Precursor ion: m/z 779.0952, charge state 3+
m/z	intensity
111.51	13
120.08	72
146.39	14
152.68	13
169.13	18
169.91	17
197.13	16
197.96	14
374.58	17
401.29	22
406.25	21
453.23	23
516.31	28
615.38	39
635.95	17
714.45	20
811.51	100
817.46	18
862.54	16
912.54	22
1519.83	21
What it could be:
1. [Gln->pyro-Glu]-QDILLLHPFESFTPVVDLLR (90%)
Modified residues: cyclisation to pyroglutamate on the N-terminus
Chemical formula: C111H171N25O30
Matched intensity: 74%
Bond coverage: 8 of 19
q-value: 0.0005
Residues whose order the peaks leave open: Q1-L4, L5-H7, P8-F12, L18-R20
Annotated peaks: 811.51: y7, 120.08: F immonium, 615.38: y5, 516.31: y4, 453.23: b4, 912.54: y8, 401.29: y3, 406.25: y7(2+), 1519.83: y13, 714.45: y6, 169.13: internal PV-CO, 197.13: internal PV

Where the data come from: The digesting enzyme was trypsin.